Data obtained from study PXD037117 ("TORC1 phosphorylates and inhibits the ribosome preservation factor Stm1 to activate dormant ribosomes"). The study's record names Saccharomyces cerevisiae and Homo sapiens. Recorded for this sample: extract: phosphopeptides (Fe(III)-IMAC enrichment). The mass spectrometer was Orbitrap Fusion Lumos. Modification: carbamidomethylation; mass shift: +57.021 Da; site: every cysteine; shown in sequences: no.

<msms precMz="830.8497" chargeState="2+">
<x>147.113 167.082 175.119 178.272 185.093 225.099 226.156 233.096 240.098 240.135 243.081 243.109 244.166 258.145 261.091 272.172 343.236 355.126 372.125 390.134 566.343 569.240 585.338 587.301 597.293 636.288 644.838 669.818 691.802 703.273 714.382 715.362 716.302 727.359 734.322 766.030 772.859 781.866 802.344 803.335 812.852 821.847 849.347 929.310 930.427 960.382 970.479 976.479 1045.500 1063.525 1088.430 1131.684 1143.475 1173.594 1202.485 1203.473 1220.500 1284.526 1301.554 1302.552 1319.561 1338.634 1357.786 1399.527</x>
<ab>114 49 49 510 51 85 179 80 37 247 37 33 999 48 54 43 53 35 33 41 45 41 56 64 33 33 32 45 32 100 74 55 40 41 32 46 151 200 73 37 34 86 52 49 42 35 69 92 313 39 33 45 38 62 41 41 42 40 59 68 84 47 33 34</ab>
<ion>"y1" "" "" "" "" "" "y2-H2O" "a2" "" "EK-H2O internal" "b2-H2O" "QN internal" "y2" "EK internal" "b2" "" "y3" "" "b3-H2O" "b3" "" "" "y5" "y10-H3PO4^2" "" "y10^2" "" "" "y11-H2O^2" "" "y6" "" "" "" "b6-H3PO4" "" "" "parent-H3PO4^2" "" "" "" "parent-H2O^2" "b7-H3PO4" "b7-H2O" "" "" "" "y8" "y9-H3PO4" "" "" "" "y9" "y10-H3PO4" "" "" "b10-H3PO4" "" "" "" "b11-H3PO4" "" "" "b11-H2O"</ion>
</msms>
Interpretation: EMEKS(ph)FDEQNVPK
Chance of being right: 99%
Chemical formula: C67H106N17O28PS; Intensity explained: 59%; Bonds covered: 9 of 12; Precursor neutral mass: 1659.685 Da; Order not fixed by the main ion series: E1-M2, F6-D7, Q9-N10